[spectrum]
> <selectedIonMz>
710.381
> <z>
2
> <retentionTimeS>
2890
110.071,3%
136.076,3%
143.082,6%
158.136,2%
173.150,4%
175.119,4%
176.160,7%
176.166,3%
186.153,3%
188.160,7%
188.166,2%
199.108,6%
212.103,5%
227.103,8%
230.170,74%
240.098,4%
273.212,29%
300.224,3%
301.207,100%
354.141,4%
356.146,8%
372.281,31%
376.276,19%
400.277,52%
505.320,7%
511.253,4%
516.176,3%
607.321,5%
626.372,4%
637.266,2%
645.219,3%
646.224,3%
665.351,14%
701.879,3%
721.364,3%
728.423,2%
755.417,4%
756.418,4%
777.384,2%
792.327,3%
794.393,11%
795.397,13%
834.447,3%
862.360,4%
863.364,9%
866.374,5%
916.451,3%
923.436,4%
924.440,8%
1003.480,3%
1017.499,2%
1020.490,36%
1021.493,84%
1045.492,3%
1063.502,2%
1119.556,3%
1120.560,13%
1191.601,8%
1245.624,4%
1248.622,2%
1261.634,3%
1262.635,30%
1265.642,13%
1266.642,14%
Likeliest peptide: (tmt)-AVPEEC(cam)EK(tmt)
Match confidence: confident
Chemical formula: C55[13C]8H104N12[15N]2O20S
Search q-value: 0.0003
Measured neutral mass: 1418.747 Da
Stretches of unproven order: none
Peak annotations: y1 = 376.276 | y2 = 505.320 | y3 = 665.351 | y4 = 794.393 | y5 = 923.436 | y6 = 1020.490 | y7 = 1119.556 | b1 = 301.207 | b2 = 400.277 | b4 = 626.372 | b5 = 755.417 | a1 = 273.212 | a2 = 372.281 | int PE-CO = 199.108 | int PE = 227.103 | int PEE = 356.146 | int PEEC(cam) = 516.176 | int PEEC(cam)E = 645.219 | whole tag = 230.170

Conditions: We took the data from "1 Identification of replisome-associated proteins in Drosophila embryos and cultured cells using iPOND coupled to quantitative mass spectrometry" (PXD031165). The specimen is from Drosophila melanogaster. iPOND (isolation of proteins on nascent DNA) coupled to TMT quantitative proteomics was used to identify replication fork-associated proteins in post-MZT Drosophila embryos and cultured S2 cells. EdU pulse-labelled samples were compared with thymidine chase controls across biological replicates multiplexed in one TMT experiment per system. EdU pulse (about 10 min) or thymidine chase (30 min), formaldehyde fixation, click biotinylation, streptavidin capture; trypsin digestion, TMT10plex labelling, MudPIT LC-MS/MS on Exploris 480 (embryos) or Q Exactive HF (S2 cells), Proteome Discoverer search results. Experimental condition: extract: iPOND streptavidin pull-down of EdU-labelled nascent chromatin; multiplexed conditions: EdU pulse and thymidine chase replicates. Peptides were produced with trypsin as the protease. Peptide fragmentation: HCD.